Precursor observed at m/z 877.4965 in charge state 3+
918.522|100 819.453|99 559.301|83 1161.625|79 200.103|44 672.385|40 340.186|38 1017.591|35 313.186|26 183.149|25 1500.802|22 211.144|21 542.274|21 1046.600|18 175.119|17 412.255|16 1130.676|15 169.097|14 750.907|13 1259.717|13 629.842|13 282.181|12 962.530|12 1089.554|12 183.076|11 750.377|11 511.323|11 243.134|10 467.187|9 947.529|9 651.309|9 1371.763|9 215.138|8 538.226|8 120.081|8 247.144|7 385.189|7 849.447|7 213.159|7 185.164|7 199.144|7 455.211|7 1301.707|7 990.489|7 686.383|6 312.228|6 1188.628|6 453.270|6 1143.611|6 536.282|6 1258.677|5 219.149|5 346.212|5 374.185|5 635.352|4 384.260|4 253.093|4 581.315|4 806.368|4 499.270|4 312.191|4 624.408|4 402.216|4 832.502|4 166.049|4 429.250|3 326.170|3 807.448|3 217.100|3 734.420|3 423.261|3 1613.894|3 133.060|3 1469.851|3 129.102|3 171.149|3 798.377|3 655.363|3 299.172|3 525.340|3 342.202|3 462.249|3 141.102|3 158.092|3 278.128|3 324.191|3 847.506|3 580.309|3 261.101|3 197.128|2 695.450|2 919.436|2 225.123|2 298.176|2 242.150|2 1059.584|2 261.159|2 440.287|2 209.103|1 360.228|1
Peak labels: 175.119 [y1], 278.128 [y2], 462.249 [y4], 559.301 [y5], 672.385 [y6], 819.453 [y7], 918.522 [y8], 1017.591 [y9], 1130.676 [y10], 1259.717 [y11], 1469.851 [y13], 200.103 [b2], 313.186 [b3], 412.255 [b4], 511.323 [b5], 624.408 [b6], 695.450 [b7], 832.502 [b8], 947.529 [b9], 1046.600 [b10], 1161.625 [b11], 581.315 [b11++], 1258.677 [b12], 629.842 [b12++], 1371.763 [b13], 686.383 [b13++], 1500.802 [b14], 750.907 [b14++], 1613.894 [b15], 807.448 [b15++], 158.092 [y1-NH3], 261.101 [y2-NH3], 374.185 [y3-NH3], 542.274 [y5-NH3], 655.363 [y6-NH3], 183.076 [b2-NH3], 1143.611 [b11-H2O], 384.260 [a4], 141.102 [int PA-CO], 169.097 [int PA], 171.149 [int VV-CO], 183.149 [int PI-CO], 185.164 [int LV-CO], 199.144 [int VV], 209.103 [int AH], 211.144 [int PI], 213.159 [int LV], 215.138 [int IE-CO], 217.100 [int LC], 219.149 [int VF-CO], 225.123 [int IE-H2O], 242.150 [int QL], 243.134 [int IE], 247.144 [int VF], 253.093 [int HD], 261.159 [int FL], 282.181 [int LPA], 312.228 [int LVV], 324.191 [int ELV-H2O], 326.170 [int DPI], 340.186 [int PIE], 342.202 [int ELV], 346.212 [int VVF], 360.228 [int VFL], 385.189 [int PALC], 429.250 [int FLPA], 440.287 [int QLVV], 453.270 [int PIEL], 455.211 [int DPIE], 467.187 [int HDVD], 120.081 [immonium F]
Call: AQLVVIAHDVDPIELVVFLPALCR
Estimated probability: 0.99
Molecular formula: C122H200N30O32S | Theoretical neutral mass: 2629.4666 Da | Bonds covered: 21 of 23 | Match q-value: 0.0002 | Protein's organism: Mus musculus

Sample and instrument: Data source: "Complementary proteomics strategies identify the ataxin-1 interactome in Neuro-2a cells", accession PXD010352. Sample source (organism): Mus musculus. Sample details: strain: Neuro-2a; material: cell lysate pulldown; genotype: GFP-ataxin-1[85Q] expression; treatment: arsenite; dose: 300 uM; time: 1 h arsenite after 24 h transfection; extract: GFP-trap pulldown. Proteins were subjected to digestion with trypsin. The experiment used Q Exactive as its mass spectrometer.